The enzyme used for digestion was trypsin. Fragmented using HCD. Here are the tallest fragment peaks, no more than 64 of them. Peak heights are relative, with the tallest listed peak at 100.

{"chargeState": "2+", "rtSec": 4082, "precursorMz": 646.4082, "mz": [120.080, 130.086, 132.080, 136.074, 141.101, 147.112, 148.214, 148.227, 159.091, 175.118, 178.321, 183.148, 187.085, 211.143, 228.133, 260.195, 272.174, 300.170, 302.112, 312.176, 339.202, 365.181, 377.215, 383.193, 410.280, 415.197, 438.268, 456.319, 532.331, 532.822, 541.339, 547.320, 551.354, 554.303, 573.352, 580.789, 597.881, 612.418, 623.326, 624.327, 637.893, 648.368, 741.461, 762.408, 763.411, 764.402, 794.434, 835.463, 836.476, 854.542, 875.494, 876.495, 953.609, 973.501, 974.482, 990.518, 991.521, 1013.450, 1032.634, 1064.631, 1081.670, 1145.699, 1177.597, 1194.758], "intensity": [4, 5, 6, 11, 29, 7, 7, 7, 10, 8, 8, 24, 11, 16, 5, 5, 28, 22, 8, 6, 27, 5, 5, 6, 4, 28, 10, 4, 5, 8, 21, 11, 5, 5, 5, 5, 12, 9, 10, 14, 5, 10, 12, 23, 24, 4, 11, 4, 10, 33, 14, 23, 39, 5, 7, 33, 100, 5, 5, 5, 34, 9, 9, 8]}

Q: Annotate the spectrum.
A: 130.086 y1-NH3 | 147.112 y1 | 183.148 a2 | 211.143 b2 | 260.195 y2 | 339.202 b3 | 438.268 b4 | 456.319 y4 | 532.331 y9-H2O^2 | 532.822 y9-NH3^2 | 541.339 y9^2 | 551.354 b5 | 573.352 b10^2 | 597.881 y10^2 | 612.418 y5 | 637.893 prec-NH3^2 | 741.461 y6 | 854.542 y7 | 953.609 y8 | 1064.631 y9-NH3 | 1081.670 y9 | 1145.699 b10 | 1194.758 y10

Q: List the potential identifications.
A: PLQVIERPVLK
ID confidence: 99%
Not ruled out: nothing close

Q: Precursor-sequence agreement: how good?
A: The error is -0.4 ppm relative to the theoretical m/z of 646.4085.

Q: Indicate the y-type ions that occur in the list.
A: y1, y2, y4, y5, y6, y7, y8, y9 and y10.

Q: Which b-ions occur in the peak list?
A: b2, b3, b4, b5 and b10.

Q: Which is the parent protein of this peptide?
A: FGENESH: predicted gene_13.73 protein (FGENESH: predicted gene_13.73, A0A0K3CNW8, Rhodotorula toruloides), residues 244 to 254 (shared; other genes: 3).